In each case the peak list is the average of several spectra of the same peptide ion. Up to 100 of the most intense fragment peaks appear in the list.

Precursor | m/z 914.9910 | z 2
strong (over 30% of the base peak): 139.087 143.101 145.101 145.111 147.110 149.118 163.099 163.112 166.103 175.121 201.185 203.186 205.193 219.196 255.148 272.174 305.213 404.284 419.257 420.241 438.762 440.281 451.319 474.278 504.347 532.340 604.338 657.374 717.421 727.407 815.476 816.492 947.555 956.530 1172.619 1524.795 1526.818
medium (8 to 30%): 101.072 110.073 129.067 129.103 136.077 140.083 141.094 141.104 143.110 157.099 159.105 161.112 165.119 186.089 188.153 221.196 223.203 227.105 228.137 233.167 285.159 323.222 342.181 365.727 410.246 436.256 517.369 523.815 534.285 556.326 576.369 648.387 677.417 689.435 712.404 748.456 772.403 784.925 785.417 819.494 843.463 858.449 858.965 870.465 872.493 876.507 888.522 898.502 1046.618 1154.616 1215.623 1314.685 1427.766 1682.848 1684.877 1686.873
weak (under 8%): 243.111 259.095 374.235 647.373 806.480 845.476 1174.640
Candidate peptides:
* [iTRAQ8plex]-LFDYLTDTGNLPR (90%)
Modifications: an iTRAQ 8-plex tag on the N-terminus
Formula: C76[13C]7H129N20[15N]O25
Matched intensity: 15%
Protein match: Bacterial non-heme ferritin (ftnA, P0A998)
Location: 57-69
Protein's organism: Escherichia coli
Order not shown by the fragments: L1-Y4, L5-T6, G9-L11
Peak assignments:
136.08  imm. Y
175.12  y(1)+
255.15  y(2)-NH3+
272.17  y(2)+
305.21  tag ion
556.33  y(5)+
657.37  y(6)+
772.40  y(7)+
815.48  a(4)+
843.46  b(4)+
1154.62  b(7)-H2O+
1172.62  b(7)+

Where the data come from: The sample material stems from Escherichia coli. The fragmentation method was HCD.